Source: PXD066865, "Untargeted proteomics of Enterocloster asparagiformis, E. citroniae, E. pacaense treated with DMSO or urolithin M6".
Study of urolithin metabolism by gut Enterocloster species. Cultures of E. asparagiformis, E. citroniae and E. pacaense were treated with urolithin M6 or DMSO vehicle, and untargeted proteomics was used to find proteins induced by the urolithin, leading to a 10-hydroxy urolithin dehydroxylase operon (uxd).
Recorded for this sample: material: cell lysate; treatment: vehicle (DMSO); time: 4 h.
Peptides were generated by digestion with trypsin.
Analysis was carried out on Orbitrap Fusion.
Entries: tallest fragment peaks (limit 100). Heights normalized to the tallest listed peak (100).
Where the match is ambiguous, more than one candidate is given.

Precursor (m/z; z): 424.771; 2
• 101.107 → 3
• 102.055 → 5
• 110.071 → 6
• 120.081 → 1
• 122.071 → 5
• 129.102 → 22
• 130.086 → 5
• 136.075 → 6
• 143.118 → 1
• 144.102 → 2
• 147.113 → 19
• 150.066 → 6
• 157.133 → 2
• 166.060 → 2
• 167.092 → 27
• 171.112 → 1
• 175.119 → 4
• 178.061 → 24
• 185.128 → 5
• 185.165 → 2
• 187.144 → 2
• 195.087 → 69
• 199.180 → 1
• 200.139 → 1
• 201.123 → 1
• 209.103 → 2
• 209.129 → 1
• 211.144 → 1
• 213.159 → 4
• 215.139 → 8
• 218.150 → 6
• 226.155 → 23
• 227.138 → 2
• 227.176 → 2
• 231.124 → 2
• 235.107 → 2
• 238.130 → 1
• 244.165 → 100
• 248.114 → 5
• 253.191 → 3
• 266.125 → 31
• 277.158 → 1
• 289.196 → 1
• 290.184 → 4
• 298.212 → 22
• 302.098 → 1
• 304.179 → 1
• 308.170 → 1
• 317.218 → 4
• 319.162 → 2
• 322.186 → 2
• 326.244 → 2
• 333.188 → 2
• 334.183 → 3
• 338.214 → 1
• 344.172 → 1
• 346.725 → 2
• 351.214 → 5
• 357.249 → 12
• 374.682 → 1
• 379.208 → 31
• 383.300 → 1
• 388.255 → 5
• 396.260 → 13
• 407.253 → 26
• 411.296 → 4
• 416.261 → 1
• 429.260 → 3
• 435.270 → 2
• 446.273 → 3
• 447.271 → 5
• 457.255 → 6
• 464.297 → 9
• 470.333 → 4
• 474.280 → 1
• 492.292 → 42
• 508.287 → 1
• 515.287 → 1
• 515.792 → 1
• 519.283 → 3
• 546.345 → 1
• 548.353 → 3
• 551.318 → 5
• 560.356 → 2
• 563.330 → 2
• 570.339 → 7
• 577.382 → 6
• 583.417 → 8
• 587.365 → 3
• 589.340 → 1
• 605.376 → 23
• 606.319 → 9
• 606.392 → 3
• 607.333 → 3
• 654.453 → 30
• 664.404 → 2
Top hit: GHALILPK
Reliability: 0.99
PTMs: none
Backbone bonds with an ion: 7 of 7
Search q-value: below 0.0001
Observed mass: 847.527 Da
What each peak is:
| m/z | ion |
|---|---|
| 101.107 | immonium K |
| 110.071 | immonium H |
| 129.102 | y1-H2O |
| 130.086 | y1-NH3 |
| 147.113 | y1 |
| 157.133 | int(AL-CO) |
| 167.092 | a2 |
| 185.128 | int(AL) |
| 195.087 | b2 |
| 199.180 | int(LI-CO) |
| 209.103 | int(HA) |
| 211.144 | int(LP) |
| 226.155 | y2-H2O |
| 227.138 | y2-NH3 |
| 227.176 | int(LI) |
| 238.130 | a3 |
| 244.165 | y2 |
| 248.114 | b3-H2O |
| 266.125 | b3 |
| 298.212 | int(ALI) |
| 322.186 | int(HAL) |
| 351.214 | a4 |
| 357.249 | y3 |
| 379.208 | b4 |
| 396.260 | y7(2+) |
| 411.296 | int(ALIL) |
| 416.261 | p-NH3(2+) |
| 435.270 | int(HALI) |
| 464.297 | a5 |
| 470.333 | y4 |
| 474.280 | b5-H2O |
| 492.292 | b5 |
| 577.382 | a6 |
| 583.417 | y5 |
| 587.365 | b6-H2O |
| 605.376 | b6 |
| 654.453 | y6 |
Likely also present: LKHEVLYAVAK [z=3] - y2 218.150, y3 317.218, y4 388.255, b4 508.287, y5 551.318, y6 664.404